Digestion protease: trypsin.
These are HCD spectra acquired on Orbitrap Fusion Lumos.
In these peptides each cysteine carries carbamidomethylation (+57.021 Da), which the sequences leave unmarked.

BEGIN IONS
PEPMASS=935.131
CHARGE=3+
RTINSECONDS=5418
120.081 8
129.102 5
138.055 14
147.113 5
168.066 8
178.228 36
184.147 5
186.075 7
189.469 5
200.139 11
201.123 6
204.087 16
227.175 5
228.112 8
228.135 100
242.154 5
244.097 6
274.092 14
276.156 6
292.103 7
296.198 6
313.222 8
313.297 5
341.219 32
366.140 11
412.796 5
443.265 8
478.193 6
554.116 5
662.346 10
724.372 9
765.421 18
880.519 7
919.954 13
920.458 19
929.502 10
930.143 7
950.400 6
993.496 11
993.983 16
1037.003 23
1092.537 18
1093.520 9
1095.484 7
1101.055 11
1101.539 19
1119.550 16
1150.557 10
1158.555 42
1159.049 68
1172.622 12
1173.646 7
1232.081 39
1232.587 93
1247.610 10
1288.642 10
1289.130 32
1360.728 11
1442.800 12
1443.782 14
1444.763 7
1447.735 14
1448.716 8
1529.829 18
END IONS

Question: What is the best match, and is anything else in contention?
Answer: LNIFDQSFYDLSLQTNEIKEEEK
Match confidence: confident

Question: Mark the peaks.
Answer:
147.113: y1
276.156: y2
662.346: y5
1119.550: y9
1247.610: y10
1447.735: y12
724.372: y12++
919.954: y15++
993.496: y16++
1037.003: y17++
1101.055: y18++
1158.555: y19++
1232.081: y20++
1288.642: y21++
228.135: b2
341.219: b3
129.102: y1-H2O
1101.539: y9-H2O
1092.537: y18-NH3++
200.139: a2
313.222: a3
201.123: internal-LS
478.193: internal-FDQS
120.081: immonium F
920.458: y15++ M+1
1159.049: y19++ M+1
1232.587: y20++ M+1